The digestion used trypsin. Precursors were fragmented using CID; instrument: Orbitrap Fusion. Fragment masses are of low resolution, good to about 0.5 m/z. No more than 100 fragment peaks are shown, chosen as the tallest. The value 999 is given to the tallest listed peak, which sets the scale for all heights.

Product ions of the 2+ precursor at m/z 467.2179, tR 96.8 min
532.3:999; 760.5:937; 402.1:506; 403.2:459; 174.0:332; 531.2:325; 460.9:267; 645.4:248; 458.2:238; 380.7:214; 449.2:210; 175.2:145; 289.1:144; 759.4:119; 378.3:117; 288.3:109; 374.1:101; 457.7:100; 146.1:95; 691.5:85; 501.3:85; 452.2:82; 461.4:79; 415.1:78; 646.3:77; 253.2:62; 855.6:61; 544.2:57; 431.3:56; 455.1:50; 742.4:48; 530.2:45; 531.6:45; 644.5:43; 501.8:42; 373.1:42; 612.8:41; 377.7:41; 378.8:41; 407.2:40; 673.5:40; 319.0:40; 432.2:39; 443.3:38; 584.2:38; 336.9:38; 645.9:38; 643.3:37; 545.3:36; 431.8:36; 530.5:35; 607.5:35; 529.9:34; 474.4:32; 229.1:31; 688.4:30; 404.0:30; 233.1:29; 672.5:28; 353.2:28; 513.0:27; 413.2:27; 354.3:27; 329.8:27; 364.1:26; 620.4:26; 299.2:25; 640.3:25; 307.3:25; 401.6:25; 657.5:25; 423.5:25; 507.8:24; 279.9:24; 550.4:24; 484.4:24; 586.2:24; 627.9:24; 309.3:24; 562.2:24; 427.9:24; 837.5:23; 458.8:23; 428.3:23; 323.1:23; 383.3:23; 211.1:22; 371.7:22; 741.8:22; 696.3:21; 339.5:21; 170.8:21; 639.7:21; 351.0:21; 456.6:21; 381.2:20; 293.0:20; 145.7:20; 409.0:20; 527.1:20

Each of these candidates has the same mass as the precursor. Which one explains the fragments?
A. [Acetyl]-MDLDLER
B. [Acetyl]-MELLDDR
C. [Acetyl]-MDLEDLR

Best fit: C

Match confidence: high, 99%
Labelled peaks:
146.1 → a1
174.0 → b1
175.2 → y1
288.3 → y2
289.1 → b2
374.1 → a3
380.7 → y6(2+)
402.1 → b3
458.2 → parent-18(2+)
531.2 → b4
532.3 → y4
645.4 → y5
742.4 → y6-18
759.4 → b6
760.5 → y6